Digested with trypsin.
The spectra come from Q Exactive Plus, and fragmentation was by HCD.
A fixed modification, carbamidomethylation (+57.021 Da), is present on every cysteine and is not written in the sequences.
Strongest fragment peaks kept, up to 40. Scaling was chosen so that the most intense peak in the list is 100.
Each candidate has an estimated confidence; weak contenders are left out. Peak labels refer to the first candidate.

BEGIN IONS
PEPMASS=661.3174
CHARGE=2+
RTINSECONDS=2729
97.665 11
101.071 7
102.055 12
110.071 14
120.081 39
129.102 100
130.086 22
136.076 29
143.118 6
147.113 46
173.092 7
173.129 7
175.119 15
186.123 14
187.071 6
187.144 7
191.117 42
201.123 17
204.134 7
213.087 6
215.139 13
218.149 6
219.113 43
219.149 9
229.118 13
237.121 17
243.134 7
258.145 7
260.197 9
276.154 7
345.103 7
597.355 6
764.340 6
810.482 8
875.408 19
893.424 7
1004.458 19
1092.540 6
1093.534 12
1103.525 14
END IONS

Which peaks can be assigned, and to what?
[(147.113, "y1 +K"), (276.154, "y2 +E"), (875.408, "y7"), (1004.458, "y8 +E"), (1103.525, "y9 +V"), (219.113, "b2 +AF"), (129.102, "y1-H2O"), (130.086, "y1-NH3"), (258.145, "y2-H2O"), (191.117, "a2"), (102.055, "imm. E"), (120.081, "imm. F")]

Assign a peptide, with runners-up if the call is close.
1) AFVENEENIEK	0.99